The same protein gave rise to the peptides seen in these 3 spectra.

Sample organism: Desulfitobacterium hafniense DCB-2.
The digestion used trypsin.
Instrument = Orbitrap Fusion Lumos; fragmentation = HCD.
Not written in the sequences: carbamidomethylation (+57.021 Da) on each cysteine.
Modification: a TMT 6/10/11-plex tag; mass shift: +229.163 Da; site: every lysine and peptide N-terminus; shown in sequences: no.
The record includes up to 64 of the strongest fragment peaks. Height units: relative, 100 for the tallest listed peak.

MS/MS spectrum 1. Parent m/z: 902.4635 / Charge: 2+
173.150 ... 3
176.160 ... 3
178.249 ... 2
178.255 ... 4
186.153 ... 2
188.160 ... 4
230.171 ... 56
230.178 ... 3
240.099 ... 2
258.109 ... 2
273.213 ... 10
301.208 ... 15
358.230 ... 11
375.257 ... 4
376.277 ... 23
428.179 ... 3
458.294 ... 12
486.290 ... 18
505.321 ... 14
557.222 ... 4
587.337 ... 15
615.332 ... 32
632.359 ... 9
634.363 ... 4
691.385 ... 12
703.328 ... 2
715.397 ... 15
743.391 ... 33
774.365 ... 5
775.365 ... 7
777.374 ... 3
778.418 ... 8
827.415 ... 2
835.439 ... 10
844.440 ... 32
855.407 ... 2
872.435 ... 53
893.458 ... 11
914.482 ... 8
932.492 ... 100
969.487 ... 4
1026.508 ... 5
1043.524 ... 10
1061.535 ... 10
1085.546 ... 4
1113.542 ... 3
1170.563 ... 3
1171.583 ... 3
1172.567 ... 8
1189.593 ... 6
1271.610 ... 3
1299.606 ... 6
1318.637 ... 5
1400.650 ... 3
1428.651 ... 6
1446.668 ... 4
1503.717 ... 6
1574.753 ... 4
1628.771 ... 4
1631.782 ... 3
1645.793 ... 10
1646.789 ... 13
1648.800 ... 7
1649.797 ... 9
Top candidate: AGQEQEPGSGEEK
P(correct): 99%
Matched peaks:
  376.28 y1
  505.32 y2
  634.36 y3
  691.39 y4
  778.42 y5
  835.44 y6
  932.49 y7
  1061.54 y8
  1189.59 y9
  1318.64 y10
  1503.72 y12
  301.21 b1
  358.23 b2
  486.29 b3
  615.33 b4
  743.39 b5
  872.44 b6
  969.49 b7
  1026.51 b8
  1113.54 b9
  1170.56 b10
  1299.61 b11
  1428.65 b12
  914.48 y7-H2O
  1043.52 y8-H2O
  1171.58 y9-H2O
  1172.57 y9-NH3
  855.41 b6-NH3
  273.21 a1
  458.29 a3
  587.34 a4
  715.40 a5
  844.44 a6
  1085.55 a9
  1271.61 a11
  1400.65 a12
  893.46 precursor-H2O++
  240.10 internal QE-H2O
  258.11 internal QE
  428.18 internal PGSGE
  557.22 internal PGSGEE
  230.17 intact tag

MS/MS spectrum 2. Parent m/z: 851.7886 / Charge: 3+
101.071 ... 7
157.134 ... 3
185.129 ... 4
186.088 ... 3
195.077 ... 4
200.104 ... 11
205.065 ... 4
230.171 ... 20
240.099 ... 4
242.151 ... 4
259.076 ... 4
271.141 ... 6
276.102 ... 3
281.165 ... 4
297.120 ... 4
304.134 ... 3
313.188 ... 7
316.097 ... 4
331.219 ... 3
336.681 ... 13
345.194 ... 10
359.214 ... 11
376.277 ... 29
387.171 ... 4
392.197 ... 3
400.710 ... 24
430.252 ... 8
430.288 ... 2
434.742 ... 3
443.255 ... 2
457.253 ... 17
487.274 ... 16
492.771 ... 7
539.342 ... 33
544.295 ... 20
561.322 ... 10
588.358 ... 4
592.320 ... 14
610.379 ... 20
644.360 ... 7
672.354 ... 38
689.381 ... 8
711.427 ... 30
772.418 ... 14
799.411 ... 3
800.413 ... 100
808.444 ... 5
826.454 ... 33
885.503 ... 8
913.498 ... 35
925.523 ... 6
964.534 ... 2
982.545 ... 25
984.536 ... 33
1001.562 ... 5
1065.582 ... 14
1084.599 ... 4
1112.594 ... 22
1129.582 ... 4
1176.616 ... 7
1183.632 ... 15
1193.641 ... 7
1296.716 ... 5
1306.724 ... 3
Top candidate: EAGGQQIAQALQM(+15.99)GVDTAYK
P(correct): 99%
Matched peaks:
  376.28 y1
  539.34 y2
  610.38 y3
  711.43 y4
  826.45 y5
  925.52 y6
  982.55 y7
  1129.58 y8
  359.21 b1
  430.25 b2
  487.27 b3
  544.30 b4
  672.35 b5
  800.41 b6
  913.50 b7
  984.54 b8
  1112.59 b9
  1183.63 b10
  1296.72 b11
  808.44 y5-H2O
  964.53 y7-H2O
  1065.58 y8-CH4SO
  1193.64 y9-CH4SO
  1306.72 y10-CH4SO
  331.22 a1
  644.36 a5
  772.42 a6
  885.50 a7
  1084.60 a9
  157.13 internal IA-CO
  185.13 internal IA
  186.09 internal GQ
  200.10 internal AQ
  205.07 internal M(+15.99)G
  242.15 internal QI
  271.14 internal AQA
  276.10 internal QM(+15.99)
  304.13 internal M(+15.99)GV
  313.19 internal QIA
  101.07 Q immonium
  230.17 intact tag

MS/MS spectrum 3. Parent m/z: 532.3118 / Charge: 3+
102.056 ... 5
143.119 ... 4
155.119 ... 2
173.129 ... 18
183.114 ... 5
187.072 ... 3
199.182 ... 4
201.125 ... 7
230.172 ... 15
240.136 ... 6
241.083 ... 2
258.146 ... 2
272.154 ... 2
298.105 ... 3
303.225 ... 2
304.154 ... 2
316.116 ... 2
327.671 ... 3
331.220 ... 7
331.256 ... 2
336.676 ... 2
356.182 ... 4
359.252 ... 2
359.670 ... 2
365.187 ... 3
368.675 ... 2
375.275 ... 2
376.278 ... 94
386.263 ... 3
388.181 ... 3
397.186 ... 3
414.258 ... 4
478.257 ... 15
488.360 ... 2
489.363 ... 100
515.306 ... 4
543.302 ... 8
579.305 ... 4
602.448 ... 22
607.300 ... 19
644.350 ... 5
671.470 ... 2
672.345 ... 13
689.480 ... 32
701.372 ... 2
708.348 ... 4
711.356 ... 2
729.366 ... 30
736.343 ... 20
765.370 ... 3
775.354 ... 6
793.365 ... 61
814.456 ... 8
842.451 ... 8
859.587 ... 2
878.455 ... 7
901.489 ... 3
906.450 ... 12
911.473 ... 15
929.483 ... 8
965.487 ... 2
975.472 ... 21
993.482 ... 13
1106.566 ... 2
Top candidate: TM(+15.99)EEGLSLIK
P(correct): 99%
Matched peaks:
  376.28 y1
  489.36 y2
  602.45 y3
  689.48 y4
  859.59 y6
  331.22 b1
  478.26 b2
  607.30 b3
  736.34 b4
  793.37 b5
  906.45 b6
  993.48 b7
  1106.57 b8
  359.25 y1-NH3
  671.47 y4-H2O
  414.26 b2-CH4SO
  543.30 b3-CH4SO
  672.35 b4-CH4SO
  729.37 b5-CH4SO
  775.35 b5-H2O
  842.45 b6-CH4SO
  929.48 b7-CH4SO
  975.47 b7-H2O
  303.23 a1
  579.31 a3
  708.35 a4
  765.37 a5
  878.46 a6
  965.49 a7
  173.13 internal LS-CO
  183.11 internal LS-H2O
  187.07 internal EG
  201.13 internal LS
  240.14 internal GLS-H2O
  258.15 internal GLS
  298.11 internal EEG-H2O
  316.12 internal EEG
  102.06 E immonium
  230.17 intact tag

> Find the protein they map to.
Dak phosphatase (Dhaf_3837, B8FS65).

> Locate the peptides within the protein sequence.
EAGGQQIAQALQMGVDTAYK (107-126), AGQEQEPGSGEEK (330-342), TMEEGLSLIK (448-457).

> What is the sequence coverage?
8%, that is 43 of 560 residues.